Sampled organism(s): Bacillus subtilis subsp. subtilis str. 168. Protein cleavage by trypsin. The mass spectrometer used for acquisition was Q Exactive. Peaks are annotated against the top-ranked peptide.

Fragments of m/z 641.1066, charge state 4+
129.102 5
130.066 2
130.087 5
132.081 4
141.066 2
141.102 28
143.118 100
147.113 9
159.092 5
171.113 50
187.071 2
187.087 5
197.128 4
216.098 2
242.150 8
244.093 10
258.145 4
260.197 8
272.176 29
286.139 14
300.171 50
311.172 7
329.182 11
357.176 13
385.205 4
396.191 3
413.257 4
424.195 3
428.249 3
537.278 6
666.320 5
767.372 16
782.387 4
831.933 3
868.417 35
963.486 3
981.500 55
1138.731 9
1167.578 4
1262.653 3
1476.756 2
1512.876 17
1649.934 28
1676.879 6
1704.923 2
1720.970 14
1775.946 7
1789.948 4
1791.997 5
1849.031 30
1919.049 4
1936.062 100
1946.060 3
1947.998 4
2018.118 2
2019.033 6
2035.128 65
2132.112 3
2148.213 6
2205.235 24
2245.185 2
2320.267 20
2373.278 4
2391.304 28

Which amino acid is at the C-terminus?
K = lysine.

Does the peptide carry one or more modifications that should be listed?
No modification to report.

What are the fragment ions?
- 147.11: y1 +K
- 260.20: y2 +I
- 1138.73: y10
- 1512.88: y14
- 1649.93: y15 +H
- 1720.97: y16 +A
- 1792.00: y17 +A
- 1849.03: y18 +G
- 1936.06: y19 +S
- 2035.13: y20 +V
- 2148.21: y21 +L
- 2205.24: y22 +G
- 2320.27: y23 +D
- 2391.30: y24 +A
- 171.11: b2 +GL
- 242.15: b3 +A
- 357.18: b4 +D
- 1948.00: b21
- 129.10: y1-H2O
- 130.09: y1-NH3
- 1919.05: y19-NH3
- 2018.12: y20-NH3
- 2373.28: y24-H2O
- 396.19: b5-H2O
- 143.12: a2
- 329.18: a4
- 187.07: internal-AD
- 216.10: internal-SGA
- 244.09: internal-ADG
- 286.14: internal-DGL
- 385.21: internal-DGLV

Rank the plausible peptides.
1. GLADGLVSGAAHSTADTVRPALQIIK, firm

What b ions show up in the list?
b2, b3, b4 and b21.

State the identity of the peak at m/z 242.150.
What appears at m/z 242.150 is b3, namely the first 3 residues (GLA), charge 1+.

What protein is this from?
Phosphate acetyltransferase (pta, P39646), residues 116 to 141.